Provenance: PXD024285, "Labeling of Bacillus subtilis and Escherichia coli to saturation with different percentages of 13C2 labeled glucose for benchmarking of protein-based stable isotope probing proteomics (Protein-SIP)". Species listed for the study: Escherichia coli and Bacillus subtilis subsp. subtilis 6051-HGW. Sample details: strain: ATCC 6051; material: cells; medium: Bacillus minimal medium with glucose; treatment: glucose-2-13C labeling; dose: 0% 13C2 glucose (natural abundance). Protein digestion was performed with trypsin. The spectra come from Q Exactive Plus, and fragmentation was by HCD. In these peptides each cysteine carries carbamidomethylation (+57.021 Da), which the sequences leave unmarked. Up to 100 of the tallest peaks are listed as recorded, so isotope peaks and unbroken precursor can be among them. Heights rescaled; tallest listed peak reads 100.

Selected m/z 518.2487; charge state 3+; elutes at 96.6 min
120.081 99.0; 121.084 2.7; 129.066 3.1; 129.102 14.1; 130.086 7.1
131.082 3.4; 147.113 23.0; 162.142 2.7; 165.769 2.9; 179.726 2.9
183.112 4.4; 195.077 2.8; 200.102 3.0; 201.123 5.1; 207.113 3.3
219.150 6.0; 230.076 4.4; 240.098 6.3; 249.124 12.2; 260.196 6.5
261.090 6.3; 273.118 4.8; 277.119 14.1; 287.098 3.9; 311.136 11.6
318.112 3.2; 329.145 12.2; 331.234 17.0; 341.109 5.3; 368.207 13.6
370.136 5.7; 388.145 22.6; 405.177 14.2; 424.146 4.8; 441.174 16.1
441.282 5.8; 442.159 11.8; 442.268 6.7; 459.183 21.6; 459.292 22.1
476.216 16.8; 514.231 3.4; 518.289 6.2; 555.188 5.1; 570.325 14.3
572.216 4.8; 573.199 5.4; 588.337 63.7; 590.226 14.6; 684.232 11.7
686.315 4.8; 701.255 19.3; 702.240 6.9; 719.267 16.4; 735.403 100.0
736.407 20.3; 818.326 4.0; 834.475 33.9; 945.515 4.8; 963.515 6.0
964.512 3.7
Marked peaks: imm. F at 120.081, imm. F M+1 at 121.084, y1-H2O at 129.102, y1-NH3 at 130.086, a2 at 131.082, y1 at 147.113, int. QA at 200.102, int. ND at 230.076, int. FE-CO at 249.124, y2 at 260.196, int. ME at 261.090, b3 at 273.118, int. FE at 277.119, int. GND at 287.098, int. EQA-H2O at 311.136, int. DAM at 318.112, int. EQA at 329.145, y3 at 331.234, y6^2+ at 368.207, b4-H2O at 370.136, b4 at 388.145, int. FEQ at 405.177, b5-H2O at 441.174, y4-H2O at 441.282, b5-NH3 at 442.159, y4-NH3 at 442.268, b5 at 459.183, y4 at 459.292, int. FEQA at 476.216, y5-H2O at 570.325, b6-H2O at 572.216, b6-NH3 at 573.199, y5 at 588.337, b6 at 590.226, b7-H2O at 701.255, b7-NH3 at 702.240, b7 at 719.267, y6 at 735.403, y6 M+1 at 736.407, b8 at 818.326, y7 at 834.475, y8-H2O at 945.515, y8 at 963.515, y8 M+1 at 964.512
Peptide call: TGNDAMEVFEQALK [almost certain, 99%]
Molecular formula: C66H105N17O24S; Calculated mass: 1551.7239 Da; Matched intensity: 90%; Cleavages seen: 11 of 13; Taxon: Bacillus subtilis